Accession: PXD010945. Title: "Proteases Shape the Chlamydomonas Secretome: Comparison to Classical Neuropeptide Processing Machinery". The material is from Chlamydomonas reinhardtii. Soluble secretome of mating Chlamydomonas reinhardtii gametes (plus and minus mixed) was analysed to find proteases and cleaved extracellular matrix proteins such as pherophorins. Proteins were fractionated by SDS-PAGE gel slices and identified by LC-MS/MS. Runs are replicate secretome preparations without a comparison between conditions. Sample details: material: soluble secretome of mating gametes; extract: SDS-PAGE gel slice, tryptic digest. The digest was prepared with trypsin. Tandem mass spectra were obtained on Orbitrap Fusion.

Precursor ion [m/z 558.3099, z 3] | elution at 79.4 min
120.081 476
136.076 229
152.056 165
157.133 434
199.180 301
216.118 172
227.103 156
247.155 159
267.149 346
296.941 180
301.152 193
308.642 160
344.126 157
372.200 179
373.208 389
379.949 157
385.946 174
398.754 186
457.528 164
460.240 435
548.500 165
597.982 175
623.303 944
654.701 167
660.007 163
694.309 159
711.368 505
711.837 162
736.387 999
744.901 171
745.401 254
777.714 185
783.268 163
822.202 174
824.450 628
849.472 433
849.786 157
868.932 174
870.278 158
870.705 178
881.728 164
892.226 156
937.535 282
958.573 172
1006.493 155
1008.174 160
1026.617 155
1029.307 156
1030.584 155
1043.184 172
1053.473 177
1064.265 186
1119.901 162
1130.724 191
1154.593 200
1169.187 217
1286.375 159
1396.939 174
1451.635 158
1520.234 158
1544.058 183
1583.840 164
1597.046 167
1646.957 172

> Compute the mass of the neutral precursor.
Applying (m/z − 1.00728) × 3 yields 1671.908 Da.

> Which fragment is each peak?
y3 +PEK 373.208, y4 +S 460.240, y5 +Y 623.303, y6 +L 736.387, y7 +I 849.472, y13++ 744.901, b7 711.368, b8 +I 824.450, b9 +I 937.535, a2 157.133, internal GKD 301.152, Imm-Y 136.076, y13++ isotope 745.401

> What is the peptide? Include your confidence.
ALGKDPEIILYSPEK [99%]

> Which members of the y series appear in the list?
y3, y4, y5, y6, y7 and y13.